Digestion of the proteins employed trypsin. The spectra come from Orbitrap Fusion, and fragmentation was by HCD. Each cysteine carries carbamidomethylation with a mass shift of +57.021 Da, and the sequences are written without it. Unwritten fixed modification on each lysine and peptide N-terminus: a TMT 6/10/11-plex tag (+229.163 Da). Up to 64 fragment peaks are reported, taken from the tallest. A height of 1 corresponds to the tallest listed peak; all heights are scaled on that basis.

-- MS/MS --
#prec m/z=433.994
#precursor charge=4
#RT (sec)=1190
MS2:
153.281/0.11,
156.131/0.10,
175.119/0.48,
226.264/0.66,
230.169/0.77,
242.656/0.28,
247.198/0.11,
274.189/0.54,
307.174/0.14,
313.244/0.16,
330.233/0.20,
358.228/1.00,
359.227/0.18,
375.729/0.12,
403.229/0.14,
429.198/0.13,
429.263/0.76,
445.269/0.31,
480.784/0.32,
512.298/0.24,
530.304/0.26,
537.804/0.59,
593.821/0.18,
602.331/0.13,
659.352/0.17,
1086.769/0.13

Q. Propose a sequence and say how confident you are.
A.
#1 QATENAKEEVR | almost certain

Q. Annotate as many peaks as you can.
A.
175.12 y_1
230.17 whole tag
274.19 y_2
330.23 a_1
358.23 b_1
403.23 y_3
429.26 b_2
445.27 y_5²⁺
480.78 y_6²⁺
512.30 b_3-H2O
530.30 b_3
537.80 y_7²⁺
593.82 y_8-NH3²⁺
602.33 y_8²⁺
659.35 b_4

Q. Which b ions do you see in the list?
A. b1, b2, b3 and b4.

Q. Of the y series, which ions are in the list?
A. y1, y2, y3, y5, y6, y7 and y8.

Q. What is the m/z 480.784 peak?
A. m/z 480.784 is identified as y_6²⁺, representing the last 6 residues (AKEEVR), charge 2+.